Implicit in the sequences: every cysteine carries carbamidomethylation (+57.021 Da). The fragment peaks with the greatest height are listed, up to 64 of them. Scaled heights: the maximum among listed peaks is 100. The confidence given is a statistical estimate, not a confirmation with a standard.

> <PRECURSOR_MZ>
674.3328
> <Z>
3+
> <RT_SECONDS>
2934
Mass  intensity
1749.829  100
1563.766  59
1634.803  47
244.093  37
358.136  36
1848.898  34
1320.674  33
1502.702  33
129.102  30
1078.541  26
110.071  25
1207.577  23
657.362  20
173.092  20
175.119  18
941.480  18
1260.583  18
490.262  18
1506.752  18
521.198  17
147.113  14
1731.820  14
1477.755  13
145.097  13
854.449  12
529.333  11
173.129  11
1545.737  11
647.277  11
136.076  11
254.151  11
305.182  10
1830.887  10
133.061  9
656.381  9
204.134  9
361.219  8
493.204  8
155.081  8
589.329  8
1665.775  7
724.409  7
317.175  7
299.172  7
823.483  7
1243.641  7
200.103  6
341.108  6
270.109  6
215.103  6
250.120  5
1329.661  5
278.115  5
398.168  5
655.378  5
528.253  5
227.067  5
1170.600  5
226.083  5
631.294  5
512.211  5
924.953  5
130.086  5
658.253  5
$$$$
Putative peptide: ATVDAGWIEHSHQVGQTGK
Chance of being right: 99%
Monoisotopic mass: 2019.9763 Da
Precursor mass error: +0.2 ppm
Explained intensity: 62%
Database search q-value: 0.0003
Order taken from the database: A1-T2, H12-Q13, G15-Q16
Peaks accounted for:
110.07  H immonium
129.10  y1-H2O
130.09  y1-NH3
145.10  a2
147.11  y1
155.08  b2-H2O
173.09  b2
204.13  y2
215.10  int VD
244.09  int DAG
254.15  b3-H2O
305.18  y3
490.26  y5
589.33  y6
854.45  y8
924.95  y17++
941.48  y9
1078.54  y10
1207.58  y11
1320.67  y12
1506.75  y13
1563.77  y14
1634.80  y15
1731.82  y16-H2O
1749.83  y16
1830.89  y17-H2O
1848.90  y17

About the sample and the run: Enzyme: trypsin. What were the spectra measured on? Orbitrap Exploris 480.